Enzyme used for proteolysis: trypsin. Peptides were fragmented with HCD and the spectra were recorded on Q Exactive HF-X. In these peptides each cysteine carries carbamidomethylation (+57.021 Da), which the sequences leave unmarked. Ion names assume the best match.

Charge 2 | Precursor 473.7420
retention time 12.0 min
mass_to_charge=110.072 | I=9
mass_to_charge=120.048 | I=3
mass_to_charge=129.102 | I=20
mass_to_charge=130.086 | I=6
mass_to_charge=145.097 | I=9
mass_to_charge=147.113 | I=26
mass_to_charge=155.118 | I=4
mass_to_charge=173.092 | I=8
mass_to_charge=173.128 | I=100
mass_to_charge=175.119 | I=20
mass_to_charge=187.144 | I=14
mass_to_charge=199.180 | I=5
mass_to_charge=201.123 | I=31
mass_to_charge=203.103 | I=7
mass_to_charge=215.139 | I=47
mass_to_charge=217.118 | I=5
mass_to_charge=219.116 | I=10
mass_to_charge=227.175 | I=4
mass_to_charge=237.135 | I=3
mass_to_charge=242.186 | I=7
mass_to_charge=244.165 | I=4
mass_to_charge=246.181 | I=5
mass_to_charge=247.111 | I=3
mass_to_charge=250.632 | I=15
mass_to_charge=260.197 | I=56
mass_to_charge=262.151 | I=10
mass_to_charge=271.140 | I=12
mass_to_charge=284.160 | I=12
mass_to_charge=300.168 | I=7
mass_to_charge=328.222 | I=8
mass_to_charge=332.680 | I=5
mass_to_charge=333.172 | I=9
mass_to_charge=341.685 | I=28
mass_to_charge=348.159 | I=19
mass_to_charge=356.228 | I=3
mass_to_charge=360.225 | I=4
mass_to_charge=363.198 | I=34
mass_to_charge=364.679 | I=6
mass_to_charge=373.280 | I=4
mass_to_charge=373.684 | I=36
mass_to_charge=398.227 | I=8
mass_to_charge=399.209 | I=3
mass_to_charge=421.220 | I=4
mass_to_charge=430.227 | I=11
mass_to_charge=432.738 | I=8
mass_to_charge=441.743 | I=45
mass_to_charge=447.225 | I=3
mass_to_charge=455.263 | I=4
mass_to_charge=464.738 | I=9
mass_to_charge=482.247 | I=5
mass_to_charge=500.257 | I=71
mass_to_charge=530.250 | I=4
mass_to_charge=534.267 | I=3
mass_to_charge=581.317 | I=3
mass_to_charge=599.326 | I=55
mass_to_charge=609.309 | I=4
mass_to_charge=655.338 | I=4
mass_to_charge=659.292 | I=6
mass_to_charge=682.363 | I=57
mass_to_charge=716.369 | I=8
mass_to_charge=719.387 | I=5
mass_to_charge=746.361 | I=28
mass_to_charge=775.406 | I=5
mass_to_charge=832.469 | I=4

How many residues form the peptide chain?
The peptide is 8 residues long.

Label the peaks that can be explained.
173.128	a(2)
500.257	y(4)
682.363	y(6)-CH4SO
599.326	y(5)
441.743	precursor-CH4SO 2+
373.684	y(6) 2+
363.198	y(3)
201.123	b(2)
746.361	y(6)
341.685	y(6)-CH4SO 2+
175.119	y(1)
348.159	b(3)
250.632	y(4) 2+
284.160	b(3)-CH4SO
430.227	y(7) 2+
262.151	y(2)
219.116	int. M[+15.9949]V-CO
110.072	imm. H
464.738	precursor-H2O 2+
398.227	y(7)-CH4SO 2+
300.168	y(5) 2+
364.679	y(6)-H2O 2+
482.247	y(4)-H2O
421.220	y(7)-H2O 2+
581.317	y(5)-H2O
447.225	b(4)
237.135	int. VH
247.111	int. M[+15.9949]V

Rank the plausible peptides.
- SLM[+15.9949]VHTSR (secure)

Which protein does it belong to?
60s ribosomal protein l3 (A0A0F7SSD0), residues 342 to 349.

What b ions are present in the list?
b2, b3 and b4.

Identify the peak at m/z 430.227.
You are looking at y(7) 2+ at m/z 430.227, which corresponds to the last 7 residues (LMVHTSR), charge 2+.

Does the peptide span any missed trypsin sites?
The peptide contains none.